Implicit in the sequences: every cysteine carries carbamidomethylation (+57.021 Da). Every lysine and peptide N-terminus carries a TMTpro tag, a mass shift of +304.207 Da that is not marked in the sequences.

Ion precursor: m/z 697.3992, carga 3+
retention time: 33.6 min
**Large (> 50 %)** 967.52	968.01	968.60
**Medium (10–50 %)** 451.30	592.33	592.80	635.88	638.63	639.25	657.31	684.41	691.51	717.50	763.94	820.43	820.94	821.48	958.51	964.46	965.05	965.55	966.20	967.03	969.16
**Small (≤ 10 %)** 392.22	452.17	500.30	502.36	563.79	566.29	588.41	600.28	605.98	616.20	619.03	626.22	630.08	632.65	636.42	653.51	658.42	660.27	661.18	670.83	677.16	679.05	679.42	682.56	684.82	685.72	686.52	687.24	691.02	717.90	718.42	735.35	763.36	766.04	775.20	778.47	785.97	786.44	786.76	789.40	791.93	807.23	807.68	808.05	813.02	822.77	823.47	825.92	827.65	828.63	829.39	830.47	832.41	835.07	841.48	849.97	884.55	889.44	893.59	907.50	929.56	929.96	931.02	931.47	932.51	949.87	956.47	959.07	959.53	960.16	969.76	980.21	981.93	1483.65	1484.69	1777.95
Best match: SQHYSGQKDK
Match probability: 0.99
Mods: only the fixed ones; Chemical formula: C73[13C]21H151N19[15N]6O27; Theoretical neutral mass: 2089.1738 Da; Mass error: +0.9 ppm; Explained intensity: 19%; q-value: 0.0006; Observed mass: 2089.176 Da
Labelled peaks:
m/z 392.22: b1
m/z 451.30: y1
m/z 452.17: y1 iso1
m/z 502.36: b2-H2O
m/z 566.29: y2
m/z 592.33: y5++
m/z 635.88: y6++
m/z 639.25: b3-H2O
m/z 657.31: b3
m/z 658.42: b3 iso1
m/z 691.51: p-H2O+++
m/z 717.50: y7++
m/z 785.97: y8++
m/z 820.94: b9++
m/z 849.97: y9++
m/z 889.44: b5-H2O
m/z 907.50: b5
m/z 964.46: b6

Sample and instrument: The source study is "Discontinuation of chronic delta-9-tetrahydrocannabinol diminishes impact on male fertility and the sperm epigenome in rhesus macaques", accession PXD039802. The origin of the sample is Macaca mulatta. The sample: run type: fraction series; material: seminal fluid; mixed conditions: pre-THC, moderate THC, heavy THC and post-discontinuation samples plus pooled reference. Cleaved with trypsin. MS instrument: Orbitrap Fusion. Fragment masses are of low resolution, good to about 0.5 m/z.